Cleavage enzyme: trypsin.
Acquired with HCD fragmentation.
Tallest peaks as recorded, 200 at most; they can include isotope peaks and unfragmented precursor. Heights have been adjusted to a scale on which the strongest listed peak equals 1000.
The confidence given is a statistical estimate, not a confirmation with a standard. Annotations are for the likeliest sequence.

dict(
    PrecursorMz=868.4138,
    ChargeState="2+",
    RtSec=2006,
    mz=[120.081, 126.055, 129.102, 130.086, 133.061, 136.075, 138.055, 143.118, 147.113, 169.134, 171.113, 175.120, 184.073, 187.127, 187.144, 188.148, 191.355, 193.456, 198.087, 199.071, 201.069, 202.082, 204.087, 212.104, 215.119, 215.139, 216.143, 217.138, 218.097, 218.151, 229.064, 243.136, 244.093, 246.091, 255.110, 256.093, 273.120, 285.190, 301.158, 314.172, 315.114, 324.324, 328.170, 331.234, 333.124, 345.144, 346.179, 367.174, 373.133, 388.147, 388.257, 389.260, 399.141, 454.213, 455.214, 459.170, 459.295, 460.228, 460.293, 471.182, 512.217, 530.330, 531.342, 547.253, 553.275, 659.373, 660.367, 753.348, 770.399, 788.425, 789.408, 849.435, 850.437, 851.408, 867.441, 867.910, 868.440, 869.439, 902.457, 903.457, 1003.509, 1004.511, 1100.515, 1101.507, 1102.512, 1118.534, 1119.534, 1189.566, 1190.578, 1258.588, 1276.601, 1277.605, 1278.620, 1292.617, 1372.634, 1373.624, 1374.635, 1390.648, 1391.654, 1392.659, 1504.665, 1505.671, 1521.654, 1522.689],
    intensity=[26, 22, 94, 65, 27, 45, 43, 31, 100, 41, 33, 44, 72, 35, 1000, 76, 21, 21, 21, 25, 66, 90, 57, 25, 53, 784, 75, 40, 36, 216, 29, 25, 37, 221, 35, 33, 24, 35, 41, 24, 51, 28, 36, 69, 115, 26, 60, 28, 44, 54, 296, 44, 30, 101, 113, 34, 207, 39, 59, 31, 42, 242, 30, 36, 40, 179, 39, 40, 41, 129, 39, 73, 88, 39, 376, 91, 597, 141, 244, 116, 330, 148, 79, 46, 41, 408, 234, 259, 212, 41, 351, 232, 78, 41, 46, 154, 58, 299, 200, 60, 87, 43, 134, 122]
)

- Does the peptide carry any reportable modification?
  No.

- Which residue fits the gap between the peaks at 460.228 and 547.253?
  The residue matching the gap of 87.025 is serine (S), residue mass 87.032.

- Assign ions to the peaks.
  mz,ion
147.113,y1
218.151,y2
331.234,y3
388.257,y4
459.295,y5
530.330,y6
659.373,y7
788.425,y8
902.457,y9
1003.509,y10
1118.534,y11
1189.566,y12
1276.601,y13
1390.648,y14
215.139,b2
346.179,b3
460.228,b4
547.253,b5
129.102,y1-H2O
130.086,y1-NH3
770.399,y8-H2O
1100.515,y11-H2O
1258.588,y13-H2O
1372.634,y14-H2O
1373.624,y14-NH3
1504.665,y15-NH3
328.170,b3-H2O
187.144,a2
143.118,internal-GL-CO
171.113,internal-GL
184.073,internal-NS-H2O
202.082,internal-NS
218.097,internal-MN-CO
244.093,internal-NE
246.091,internal-MN
255.110,internal-NSA-H2O
273.120,internal-NSA
315.114,internal-MNS-H2O
333.124,internal-MNS
345.144,internal-TNE
373.133,internal-NEE
388.147,internal-NSAD
188.148,a2+i
216.143,b2+i
389.260,y4+i
903.457,y9+i
1004.511,y10+i
1119.534,y11+i
1190.578,y12+i
1277.605,y13+i
1278.620,y13+2i
1374.635,y14-NH3+i
1391.654,y14+i
1392.659,y14+2i
1505.671,y15-NH3+i

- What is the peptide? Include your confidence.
  TLMNSADTNEEAAGLAK [very strong]

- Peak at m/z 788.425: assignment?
  That's y8 at m/z 788.425, in other words the last 8 residues (EEAAGLAK), charge 1+.

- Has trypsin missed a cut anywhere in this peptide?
  None.